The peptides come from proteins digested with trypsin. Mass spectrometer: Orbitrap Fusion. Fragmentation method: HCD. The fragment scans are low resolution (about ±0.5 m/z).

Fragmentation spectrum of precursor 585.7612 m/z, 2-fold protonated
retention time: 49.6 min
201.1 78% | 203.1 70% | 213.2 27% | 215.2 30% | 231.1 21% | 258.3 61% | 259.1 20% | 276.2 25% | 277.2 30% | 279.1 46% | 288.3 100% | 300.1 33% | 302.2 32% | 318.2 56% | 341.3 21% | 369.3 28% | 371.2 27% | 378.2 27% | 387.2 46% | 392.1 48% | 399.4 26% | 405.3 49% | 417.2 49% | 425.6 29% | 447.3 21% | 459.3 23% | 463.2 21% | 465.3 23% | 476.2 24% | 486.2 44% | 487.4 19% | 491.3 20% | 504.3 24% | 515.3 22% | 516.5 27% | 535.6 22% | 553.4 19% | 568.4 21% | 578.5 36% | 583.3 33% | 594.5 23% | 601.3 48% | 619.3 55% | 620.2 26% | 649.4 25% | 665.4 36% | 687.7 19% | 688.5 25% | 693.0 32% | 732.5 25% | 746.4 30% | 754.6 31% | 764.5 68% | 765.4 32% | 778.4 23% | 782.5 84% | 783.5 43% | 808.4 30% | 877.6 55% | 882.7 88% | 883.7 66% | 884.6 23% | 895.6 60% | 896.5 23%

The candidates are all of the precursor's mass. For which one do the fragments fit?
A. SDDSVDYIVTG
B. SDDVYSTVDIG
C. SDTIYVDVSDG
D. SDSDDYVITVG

SDDSVDYIVTG (A).

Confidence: very strong, 99%
Assignments: 276.2 y3, 203.1 b2, 318.2 b3, 405.3 b4, 504.3 b5, 619.3 b6, 782.5 b7, 895.6 b8, 649.4 y6-H2O, 300.1 b3-H2O, 387.2 b4-H2O, 620.2 b6 M+1, 783.5 b7 M+1, 896.5 b8 M+1